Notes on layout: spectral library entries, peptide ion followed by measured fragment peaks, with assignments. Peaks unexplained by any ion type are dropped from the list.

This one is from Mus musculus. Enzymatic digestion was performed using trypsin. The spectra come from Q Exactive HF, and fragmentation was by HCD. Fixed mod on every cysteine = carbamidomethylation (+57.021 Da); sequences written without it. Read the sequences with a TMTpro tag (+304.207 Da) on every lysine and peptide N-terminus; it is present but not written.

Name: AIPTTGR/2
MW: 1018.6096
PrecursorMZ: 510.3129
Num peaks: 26
158.092 34 y1-NH3
159.077 9 TG internal
171.113 6 PT-CO internal
175.119 51 y1
181.097 16 PT-H2O internal
199.108 15 PT internal
215.114 18 y2-NH3
232.140 14 y2
282.145 16 PTT-H2O internal
300.155 10 PTT internal
305.214 11 cleaved tag
316.162 19 y3-NH3
333.188 14 y3
348.257 17 a1
357.177 8 PTTG internal
376.252 84 b1
417.210 7 y4-NH3
461.341 10 a2
489.336 100 b2
513.279 9 y5-H2O
514.262 52 y5-NH3
531.289 65 y5
627.346 5 y6-NH3
644.374 13 y6
669.426 7 b4-H2O
687.436 11 b4
Est. probability: 0.98

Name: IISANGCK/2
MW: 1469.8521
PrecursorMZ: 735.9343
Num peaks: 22
305.214 56 cleaved tag
390.304 54 a1
418.298 100 b1
451.320 35 y1
503.388 5 a2
531.383 33 b2
600.405 5 b3-H2O
611.352 10 y2
618.415 18 b3
661.457 3 a4
668.372 27 y3
671.440 5 b4-H2O
689.452 8 b4
765.389 6 y4-NH3
782.416 17 y4
803.495 10 b5
853.453 9 y5
860.515 4 b6
923.456 5 y6-NH3
940.485 18 y6
1020.544 5 b7
1053.568 15 y7
Est. probability: 0.99